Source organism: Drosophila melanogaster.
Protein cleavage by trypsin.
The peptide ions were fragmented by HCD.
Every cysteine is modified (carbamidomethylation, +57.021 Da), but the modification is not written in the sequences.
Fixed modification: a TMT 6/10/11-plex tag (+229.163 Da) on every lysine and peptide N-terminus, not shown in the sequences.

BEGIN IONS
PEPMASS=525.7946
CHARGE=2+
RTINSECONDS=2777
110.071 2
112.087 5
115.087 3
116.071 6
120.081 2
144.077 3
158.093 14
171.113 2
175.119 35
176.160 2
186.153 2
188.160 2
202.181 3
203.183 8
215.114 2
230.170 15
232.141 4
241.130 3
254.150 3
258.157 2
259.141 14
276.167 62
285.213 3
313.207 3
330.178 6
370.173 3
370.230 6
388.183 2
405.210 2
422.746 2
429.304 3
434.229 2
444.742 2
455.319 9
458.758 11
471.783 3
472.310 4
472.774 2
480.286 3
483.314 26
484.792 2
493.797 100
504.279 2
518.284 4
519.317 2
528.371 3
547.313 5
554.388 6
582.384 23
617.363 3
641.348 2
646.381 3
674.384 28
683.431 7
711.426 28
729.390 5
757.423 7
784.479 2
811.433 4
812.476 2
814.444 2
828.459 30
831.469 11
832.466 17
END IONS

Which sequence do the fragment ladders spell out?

The precursor m/z of 525.7946 at charge 2+ translates to a neutral mass of 1049.575 Da.

The y ions, taken from the C-terminus, build up from water plus a proton (19.018):
y1 175.119: +156.101 = R
y2 276.167: +101.048 = T
y3 405.210: +129.043 = E
y4 504.279: +99.069 = V
y5 617.363: +113.084 = L/I
y6 674.384: +57.021 = G
Whole peptide (MH+) minus the last y ion: 376.20 = M(+15.99) with the terminal +229.16

b series | from N-terminus | start H+ (1.007):
b2 434.229: +433.222 = a gap (could be G + M(+15.99), after taking off the terminal +229.16, in either order)
b3 547.313: +113.084 = L/I
b4 646.381: +99.068 = V
(MH+ - H2O) less the final b ion: 386.19 = a gap, left open

The matched sequence, M[Oxidation]GLVETR, has a theoretical mass of 1049.574 Da. These steps cannot tell L from I.

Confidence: 0.99
Marked peaks:
imm(R-NH3)	112.087
y1-NH3	158.093
y1	175.119
cleaved tag	230.170
y2-H2O	258.157
y2-NH3	259.141
y2	276.167
b2-CH4SO	370.230
y3-NH3	388.183
y3	405.210
b2	434.229
b3-CH4SO	483.314
p-CH4SO^2	493.797
y4	504.279
a3	519.317
b3	547.313
b4-CH4SO	582.384
y5	617.363
b4	646.381
y6	674.384
b5-CH4SO	711.426
b6-CH4SO	812.476